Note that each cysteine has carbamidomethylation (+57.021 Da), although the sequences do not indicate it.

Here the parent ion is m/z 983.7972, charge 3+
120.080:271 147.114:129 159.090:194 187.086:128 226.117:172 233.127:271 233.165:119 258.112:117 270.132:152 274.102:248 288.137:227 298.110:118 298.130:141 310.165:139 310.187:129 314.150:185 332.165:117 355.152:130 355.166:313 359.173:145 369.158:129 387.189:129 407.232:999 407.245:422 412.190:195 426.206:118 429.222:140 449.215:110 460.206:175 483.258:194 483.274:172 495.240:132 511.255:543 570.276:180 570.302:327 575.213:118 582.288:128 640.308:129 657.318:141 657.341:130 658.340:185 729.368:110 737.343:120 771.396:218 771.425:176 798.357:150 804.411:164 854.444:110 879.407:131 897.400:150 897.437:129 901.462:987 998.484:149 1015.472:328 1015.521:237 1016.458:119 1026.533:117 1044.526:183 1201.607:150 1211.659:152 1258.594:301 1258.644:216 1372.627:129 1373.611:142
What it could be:
* EWAPGAEGVFLTGDFNGWNPFSYPYK: 0.90
Molecular formula: C142H185N31O39
Theoretical neutral mass: 2948.3446 Da
Intensity explained: 46%
Cleavages seen: 10 of 25
Protein match: 1,4-alpha-glucan-branching enzyme (GBE1, Q04446)
Protein's organism: Homo sapiens
Measured neutral mass: 2948.370 Da
Order taken from the database: E1-G8, F10-T12, G13-F15, N16-W18, P20-F21, P24-Y25
Explained peaks:
120.080 imm F
147.114 y1
159.090 imm W
226.117 internal APG
274.102 internal TGD
288.137 a2
359.173 a3
369.158 b3-H2O
387.189 internal LTGD
407.232 y3
511.255 internal PGAEGV
570.302 y4
640.308 y5-NH3
657.318 y5
798.357 b8
879.407 b9-H2O
897.400 b9
901.462 y7
1015.472 y8
1258.594 b12
1372.627 y11

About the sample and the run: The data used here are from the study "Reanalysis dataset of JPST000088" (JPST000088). Biological source: Homo sapiens. Raw data were re-searched with three search engines and a combined score under target-decoy FDR control. Runs are repeated analyses of the same fibroblast line, with no experimental groups. The digest was prepared with trypsin. Acquisition instrument: TripleTOF 5600.